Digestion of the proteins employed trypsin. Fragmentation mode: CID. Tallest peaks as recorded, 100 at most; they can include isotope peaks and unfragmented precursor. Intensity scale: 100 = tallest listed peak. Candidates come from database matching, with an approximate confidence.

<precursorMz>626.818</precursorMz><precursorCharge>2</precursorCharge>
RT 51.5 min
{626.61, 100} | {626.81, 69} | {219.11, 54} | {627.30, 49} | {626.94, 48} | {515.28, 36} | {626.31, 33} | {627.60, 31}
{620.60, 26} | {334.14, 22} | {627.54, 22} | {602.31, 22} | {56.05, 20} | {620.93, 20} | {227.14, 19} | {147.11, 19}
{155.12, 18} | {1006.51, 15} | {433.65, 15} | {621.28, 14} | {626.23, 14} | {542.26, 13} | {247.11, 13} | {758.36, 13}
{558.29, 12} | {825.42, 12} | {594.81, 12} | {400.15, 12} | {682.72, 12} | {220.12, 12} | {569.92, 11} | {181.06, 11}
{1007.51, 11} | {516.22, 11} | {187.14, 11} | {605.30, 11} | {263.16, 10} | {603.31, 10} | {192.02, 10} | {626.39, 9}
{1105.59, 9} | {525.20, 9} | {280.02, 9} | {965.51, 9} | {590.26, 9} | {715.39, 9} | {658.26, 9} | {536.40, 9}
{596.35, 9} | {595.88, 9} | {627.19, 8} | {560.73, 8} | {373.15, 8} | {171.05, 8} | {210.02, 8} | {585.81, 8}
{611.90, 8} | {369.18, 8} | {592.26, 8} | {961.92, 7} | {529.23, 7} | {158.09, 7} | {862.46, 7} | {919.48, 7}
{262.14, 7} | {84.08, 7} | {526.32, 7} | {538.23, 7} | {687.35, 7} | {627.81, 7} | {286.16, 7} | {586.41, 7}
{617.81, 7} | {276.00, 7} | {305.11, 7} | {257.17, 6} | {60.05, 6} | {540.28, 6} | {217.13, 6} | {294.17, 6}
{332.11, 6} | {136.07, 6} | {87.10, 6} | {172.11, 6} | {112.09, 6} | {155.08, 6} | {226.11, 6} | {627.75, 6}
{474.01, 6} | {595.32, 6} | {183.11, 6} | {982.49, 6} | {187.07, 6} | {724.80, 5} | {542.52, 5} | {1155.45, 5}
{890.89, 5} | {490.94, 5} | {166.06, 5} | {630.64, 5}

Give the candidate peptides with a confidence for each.
M(ox)VSGFLSPGVDK (confidence 0.99)

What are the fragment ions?
- y1, 147.11
- b2-CH4SO, 183.11
- a2, 219.11
- a2+i, 220.12
- b2, 247.11
- y2, 262.14
- b3, 334.14
- b4-H2O, 373.15
- y5, 515.28
- b5, 538.23
- precursor-CH4SO^2, 594.81
- y6, 602.31
- y6+i, 603.31
- precursor-H2O^2, 617.81
- precursor^2, 626.81
- y7, 715.39
- y8, 862.46
- y9, 919.48
- y10, 1006.51
- y10+i, 1007.51
- y11, 1105.59

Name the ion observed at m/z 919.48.
m/z 919.48 is due to y9, that is, the last 9 residues (GFLSPGVDK), charge 1+.